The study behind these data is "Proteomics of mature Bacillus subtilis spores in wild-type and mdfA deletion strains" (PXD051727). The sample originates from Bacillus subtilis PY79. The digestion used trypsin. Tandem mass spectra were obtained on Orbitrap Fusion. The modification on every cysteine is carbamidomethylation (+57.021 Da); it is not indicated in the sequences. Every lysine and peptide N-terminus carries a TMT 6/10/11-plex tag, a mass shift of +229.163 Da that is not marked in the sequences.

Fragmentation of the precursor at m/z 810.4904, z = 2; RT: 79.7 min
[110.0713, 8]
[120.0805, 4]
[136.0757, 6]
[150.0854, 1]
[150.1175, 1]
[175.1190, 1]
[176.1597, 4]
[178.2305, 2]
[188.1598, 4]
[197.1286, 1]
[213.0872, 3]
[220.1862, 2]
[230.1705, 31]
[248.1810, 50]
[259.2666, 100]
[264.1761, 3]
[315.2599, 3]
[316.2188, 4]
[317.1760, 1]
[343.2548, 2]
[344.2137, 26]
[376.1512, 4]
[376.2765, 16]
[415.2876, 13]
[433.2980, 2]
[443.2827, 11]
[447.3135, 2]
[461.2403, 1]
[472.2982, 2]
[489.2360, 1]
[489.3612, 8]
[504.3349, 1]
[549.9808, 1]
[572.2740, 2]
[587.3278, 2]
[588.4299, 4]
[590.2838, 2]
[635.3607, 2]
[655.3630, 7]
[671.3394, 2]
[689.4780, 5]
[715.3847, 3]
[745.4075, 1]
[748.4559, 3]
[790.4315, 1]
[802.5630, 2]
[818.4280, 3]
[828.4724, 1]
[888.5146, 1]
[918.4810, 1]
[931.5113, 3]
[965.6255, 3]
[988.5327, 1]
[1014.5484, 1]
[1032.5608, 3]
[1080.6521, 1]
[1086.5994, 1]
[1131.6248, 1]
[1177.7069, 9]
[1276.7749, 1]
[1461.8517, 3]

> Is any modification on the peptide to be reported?
No modification to report.

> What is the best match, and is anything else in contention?
NVPDYLTVLK
Estimated confidence: secure

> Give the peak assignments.
136.0757: immonium Y | 230.1705: whole tag | 316.2188: a1 | 344.2137: b1 | 376.1512: internal-PDY | 376.2765: y1 | 415.2876: a2 | 443.2827: b2 | 489.2360: internal-PDYL | 489.3612: y2 | 588.4299: y3 | 590.2838: internal-PDYLT | 655.3630: b4 | 689.4780: y4 | 790.4315: a5 | 802.5630: y5 | 818.4280: b5 | 931.5113: b6 | 965.6255: y6 | 1014.5484: b7-H2O | 1032.5608: b7 | 1080.6521: y7 | 1131.6248: b8 | 1177.7069: y8 | 1276.7749: y9

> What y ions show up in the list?
y1, y2, y3, y4, y5, y6, y7, y8 and y9.

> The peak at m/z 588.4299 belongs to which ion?
m/z 588.4299 = y3; the last 3 residues (VLK), charge 1+.

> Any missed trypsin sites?
Zero.